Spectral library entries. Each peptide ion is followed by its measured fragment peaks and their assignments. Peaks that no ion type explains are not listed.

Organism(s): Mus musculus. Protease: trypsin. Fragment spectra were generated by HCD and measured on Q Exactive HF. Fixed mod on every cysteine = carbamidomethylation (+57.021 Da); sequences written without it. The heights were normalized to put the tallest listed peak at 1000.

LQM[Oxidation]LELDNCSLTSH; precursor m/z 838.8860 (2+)
101.071|48 "Imm-Q"
110.072|369 "Imm-H"
133.043|49 "Imm-C(cam)"
156.077|894 "y1"
197.128|125 "LT-H2O internal"
215.139|87 "LT internal"
225.098|191 "y2-H2O"
225.123|302 "b2-NH3"
233.132|354 "M[Oxidation]L-CO internal"
242.150|1000 "b2"
243.109|533 "y2"
243.134|115 "LE internal"
261.127|306 "M[Oxidation]L internal"
275.080|77 "NC internal"
276.101|135 "QM[Oxidation] internal"
325.187|137 "b3-CH4SO"
344.157|477 "y3"
371.178|36 "b3-H2O"
372.159|267 "b3-NH3"
389.186|476 "b3"
390.167|222 "M[Oxidation]LE internal"
457.244|149 "y4"
544.276|177 "y5"
686.292|39 "y6-H2O"
704.301|133 "y6"
801.329|32 "y7-NH3"
818.351|241 "y7"
933.372|361 "y8"
1046.457|353 "y9"
1157.483|114 "y10-H2O"
1175.500|212 "y10"
1288.577|182 "y11"
1371.627|104 "y12-CH4SO"
1435.615|44 "y12"
Estimated confidence: 0.99

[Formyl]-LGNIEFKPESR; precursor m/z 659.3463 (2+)
102.055|222 "Imm-E"
120.081|1000 "Imm-F"
142.086|98 "b1"
158.092|139 "y1-NH3"
175.119|535 "y1"
199.107|307 "b2"
262.150|545 "y2"
285.158|129 "a3"
295.140|303 "b3-H2O"
313.150|624 "b3"
398.242|98 "a4"
426.236|154 "b4"
488.244|704 "y4"
616.339|246 "y5"
763.402|459 "y6"
892.451|552 "y7"
1005.534|112 "y8"
Estimated confidence: 0.90

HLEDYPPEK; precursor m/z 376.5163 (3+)
102.055|70 "Imm-E"
110.071|571 "Imm-H"
129.102|350 "y1-H2O"
130.085|177 "y1-NH3"
136.075|1000 "Imm-Y"
147.112|379 "y1"
199.107|141 "PE-CO internal"
223.154|280 "a2"
227.101|141 "PE internal"
235.633|29 "y4++"
251.149|339 "b2"
258.143|116 "y2-H2O"
276.154|79 "y2"
324.155|20 "PPE internal"
355.195|22 "y3-H2O"
362.180|123 "b3-H2O"
373.206|285 "y3"
470.257|124 "y4"
495.218|248 "b4"
Estimated confidence: 0.99

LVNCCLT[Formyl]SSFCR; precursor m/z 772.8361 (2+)
120.081|137 "Imm-F"
133.043|200 "Imm-C(cam)"
158.092|62 "y1-NH3"
175.119|285 "y1"
185.165|1000 "a2"
186.125|46 "VN-CO internal"
213.160|445 "b2"
214.119|82 "VN internal"
247.086|79 "NC-CO internal"
275.081|313 "NC internal"
318.122|149 "y2-NH3"
321.068|100 "CC internal"
327.203|137 "b3"
335.150|108 "y2"
435.111|127 "NCC internal"
465.191|47 "y3-NH3"
482.217|114 "y3"
569.247|157 "y4"
609.735|44 "y9++"
656.281|339 "y5"
767.313|321 "y6-H2O"
785.324|402 "y6"
898.409|527 "y7"
1041.414|43 "y8-NH3"
1058.440|639 "y8"
1218.470|357 "y9"
1315.488|96 "y10-NH3"
1332.512|509 "y10"
Estimated confidence: 0.90